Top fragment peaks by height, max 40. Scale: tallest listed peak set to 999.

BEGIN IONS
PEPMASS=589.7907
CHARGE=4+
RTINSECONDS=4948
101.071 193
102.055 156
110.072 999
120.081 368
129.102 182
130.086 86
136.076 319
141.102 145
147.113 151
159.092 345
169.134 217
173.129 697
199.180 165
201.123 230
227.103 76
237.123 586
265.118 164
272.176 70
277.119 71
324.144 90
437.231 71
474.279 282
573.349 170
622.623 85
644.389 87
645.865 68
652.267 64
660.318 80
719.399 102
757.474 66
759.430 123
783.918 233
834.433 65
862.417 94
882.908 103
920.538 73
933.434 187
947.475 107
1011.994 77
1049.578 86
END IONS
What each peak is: y1+ at 147.113 | y15++ at 882.908 | y16++ at 933.434 | y16+++ at 622.623 | y17+++ at 660.318 | b2+ at 265.118 | y1-H2O+ at 129.102 | y1-NH3+ at 130.086 | y2-NH3+ at 201.123 | a2+ at 237.123 | immonium E at 102.055 | immonium H at 110.072 | immonium Y at 136.076
Assignment: TYILTCEHDVLRDDGIMYAK, probability 90%
Elemental formula: C103H162N26O33S2 | Monoisotopic mass: 2355.1239 Da | Matched intensity: 44% | Backbone bonds with an ion: 5 of 19 | Species: Mus musculus | Precursor neutral mass: 2355.134 Da | Stretches of unproven order: T1-Y2, C6-A19

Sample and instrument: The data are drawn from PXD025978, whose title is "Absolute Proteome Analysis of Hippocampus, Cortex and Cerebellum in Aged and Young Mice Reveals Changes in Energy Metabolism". The sample comes from Mus musculus. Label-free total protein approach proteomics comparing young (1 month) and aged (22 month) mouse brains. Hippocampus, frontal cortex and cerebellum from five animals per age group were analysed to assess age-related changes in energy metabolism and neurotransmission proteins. Recorded for this sample: strain: C57BL/10J; extract: SDS lysate, MED FASP LysC and trypsin digest. The protease used was trypsin. The fragmentation method was HCD, and the measurements were made on Q Exactive HF.